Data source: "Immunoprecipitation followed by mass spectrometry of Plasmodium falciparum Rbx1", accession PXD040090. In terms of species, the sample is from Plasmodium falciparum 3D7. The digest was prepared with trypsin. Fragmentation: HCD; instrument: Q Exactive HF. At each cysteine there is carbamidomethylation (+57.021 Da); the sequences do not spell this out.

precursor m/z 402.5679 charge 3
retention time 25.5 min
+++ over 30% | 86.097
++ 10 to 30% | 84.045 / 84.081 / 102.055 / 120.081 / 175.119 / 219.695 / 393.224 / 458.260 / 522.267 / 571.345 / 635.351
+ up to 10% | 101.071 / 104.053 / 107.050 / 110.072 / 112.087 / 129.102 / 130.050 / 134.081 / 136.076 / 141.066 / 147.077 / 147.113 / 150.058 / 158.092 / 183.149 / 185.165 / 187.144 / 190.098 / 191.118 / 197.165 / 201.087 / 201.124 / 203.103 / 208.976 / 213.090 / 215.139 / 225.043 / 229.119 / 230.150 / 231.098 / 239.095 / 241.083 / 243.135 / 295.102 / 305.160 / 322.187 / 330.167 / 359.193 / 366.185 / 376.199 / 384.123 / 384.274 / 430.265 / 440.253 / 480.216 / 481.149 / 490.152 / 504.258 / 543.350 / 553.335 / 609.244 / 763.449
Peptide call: KTEVILEAFR
Probability: 99%
Modifications: none; Chemical formula: C55H92N14O16; Calculated monoisotopic mass: 1204.6816 Da; Organism: Plasmodium falciparum
Peak assignments:
mz,ion
86.097,L/I immonium
522.267,y4
84.081,K-NH3 immonium
393.224,y3
175.119,y1
102.055,E immonium
84.045,E-H2O immonium
635.351,y5
120.081,F immonium
458.260,b4
571.345,b5
305.160,y2-NH3
322.187,y2
215.139,internal-LE-CO
504.258,y4-H2O
330.167,internal-TEV
231.098,internal-TE
543.350,a5
158.092,y1-NH3
243.135,internal-LE
553.335,b5-H2O
430.265,a4
359.193,b3
230.150,b2
203.103,internal-TE-CO
440.253,b4-H2O
201.124,internal-EV-CO
229.119,internal-EV
201.087,internal-EA
112.087,R-NH3 immonium
376.199,y3-NH3